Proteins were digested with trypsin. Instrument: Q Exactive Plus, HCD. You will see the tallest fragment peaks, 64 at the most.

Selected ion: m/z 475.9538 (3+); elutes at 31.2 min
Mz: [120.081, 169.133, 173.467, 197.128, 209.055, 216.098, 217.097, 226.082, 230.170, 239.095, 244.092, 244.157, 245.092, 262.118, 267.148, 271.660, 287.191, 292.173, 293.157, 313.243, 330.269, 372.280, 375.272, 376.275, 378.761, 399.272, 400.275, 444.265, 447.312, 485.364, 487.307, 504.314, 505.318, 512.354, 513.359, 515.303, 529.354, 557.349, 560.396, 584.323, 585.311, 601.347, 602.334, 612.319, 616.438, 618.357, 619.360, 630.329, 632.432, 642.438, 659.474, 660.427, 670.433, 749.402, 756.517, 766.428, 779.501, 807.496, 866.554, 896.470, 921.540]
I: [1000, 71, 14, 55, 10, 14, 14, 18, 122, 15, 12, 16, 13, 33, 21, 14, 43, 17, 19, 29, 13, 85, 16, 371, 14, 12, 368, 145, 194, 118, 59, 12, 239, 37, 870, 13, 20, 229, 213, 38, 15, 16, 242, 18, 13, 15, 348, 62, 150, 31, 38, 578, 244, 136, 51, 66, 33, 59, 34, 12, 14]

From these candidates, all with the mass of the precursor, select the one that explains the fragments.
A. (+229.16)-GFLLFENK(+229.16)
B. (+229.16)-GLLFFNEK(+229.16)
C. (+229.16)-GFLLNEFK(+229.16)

B; (+229.16)-GLLFFNEK(+229.16). Count of matched b and y ions: 6 for A, 10 for B and 4 for C.

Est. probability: 99%
What each peak is: 120.081 is imm F; 216.098 is int NE-28; 226.082 is int NE-18; 230.170 is intact tag; 244.092 is int NE; 244.157 is y2-18(2+); 262.118 is int FN; 287.191 is b1; 372.280 is a2; 376.275 is y1; 400.275 is b2; 485.364 is a3; 487.307 is y2-18; 505.318 is y2; 513.359 is b3; 601.347 is y3-18; 602.334 is y3-17; 619.360 is y3; 632.432 is a4; 660.427 is b4; 749.402 is y4-17; 766.428 is y4; 779.501 is a5; 807.496 is b5; 896.470 is y5-17; 921.540 is b6